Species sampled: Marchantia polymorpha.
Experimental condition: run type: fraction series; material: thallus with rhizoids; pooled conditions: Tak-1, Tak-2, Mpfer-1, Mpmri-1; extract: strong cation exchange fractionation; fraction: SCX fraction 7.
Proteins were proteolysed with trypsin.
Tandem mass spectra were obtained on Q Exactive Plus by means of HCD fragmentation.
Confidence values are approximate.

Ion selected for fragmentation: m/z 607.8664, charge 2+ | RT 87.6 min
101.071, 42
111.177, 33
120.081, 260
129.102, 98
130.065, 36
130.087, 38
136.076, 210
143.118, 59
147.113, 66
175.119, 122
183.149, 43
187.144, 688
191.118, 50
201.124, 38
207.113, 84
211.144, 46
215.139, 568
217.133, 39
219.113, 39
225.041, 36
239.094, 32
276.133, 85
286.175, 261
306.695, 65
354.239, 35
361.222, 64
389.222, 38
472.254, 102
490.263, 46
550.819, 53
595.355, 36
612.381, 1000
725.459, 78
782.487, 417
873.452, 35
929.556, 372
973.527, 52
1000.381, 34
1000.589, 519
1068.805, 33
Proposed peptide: TLAFGIPIINR, almost certain
Formula: C57H95N15O14
Mass error: -0.0 ppm
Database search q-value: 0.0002
Residues the ladder does not order: T1-L2, P7-N10
What each peak is: 612.381 (y5) | 187.144 (a2) | 215.139 (b2) | 1000.589 (y9) | 782.487 (y7) | 929.556 (y8) | 286.175 (b3) | 120.081 (immonium F) | 175.119 (y1) | 472.254 (b5-18) | 276.133 (int AFG) | 725.459 (y6) | 306.695 (y5^2) | 191.118 (int AF-28) | 211.144 (int IP) | 490.263 (b5) | 183.149 (int IP-28) | 219.113 (int AF) | 595.355 (y5-17)